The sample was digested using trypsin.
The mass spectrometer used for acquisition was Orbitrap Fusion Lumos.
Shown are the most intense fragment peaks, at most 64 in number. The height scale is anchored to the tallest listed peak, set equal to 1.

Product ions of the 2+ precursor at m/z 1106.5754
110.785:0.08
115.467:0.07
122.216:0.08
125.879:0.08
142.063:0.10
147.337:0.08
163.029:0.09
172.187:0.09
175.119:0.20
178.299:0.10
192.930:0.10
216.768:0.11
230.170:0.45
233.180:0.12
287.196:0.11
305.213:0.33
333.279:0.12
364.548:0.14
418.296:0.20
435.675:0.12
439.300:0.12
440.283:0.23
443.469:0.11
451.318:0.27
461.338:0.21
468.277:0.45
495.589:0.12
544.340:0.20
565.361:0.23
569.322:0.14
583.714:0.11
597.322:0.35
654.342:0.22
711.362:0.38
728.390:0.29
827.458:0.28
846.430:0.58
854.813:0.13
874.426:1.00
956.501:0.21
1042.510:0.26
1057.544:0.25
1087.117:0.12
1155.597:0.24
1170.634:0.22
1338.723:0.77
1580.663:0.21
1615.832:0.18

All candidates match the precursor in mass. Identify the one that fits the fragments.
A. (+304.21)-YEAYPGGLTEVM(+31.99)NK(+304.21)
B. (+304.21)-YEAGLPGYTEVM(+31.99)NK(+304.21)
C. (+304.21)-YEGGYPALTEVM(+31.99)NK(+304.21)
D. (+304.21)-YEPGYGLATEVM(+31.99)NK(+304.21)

(+304.21)-YEGGYPALTEVM(+31.99)NK(+304.21), listed as C. The number of matched b and y ions is 12 for A, 10 for B, 16 for C and 10 for D.

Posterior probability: 90%
Interpreted peaks: 451.318 = y1, 565.361 = y2, 728.390 = y3, 827.458 = y4, 956.501 = y5, 1057.544 = y6, 1170.634 = y7, 1338.723 = y9, 1615.832 = y12, 468.277 = b1, 597.322 = b2, 654.342 = b3, 711.362 = b4, 874.426 = b5, 1042.510 = b7, 1155.597 = b8, 440.283 = a1, 569.322 = a2, 846.430 = a5, 305.213 = tag ion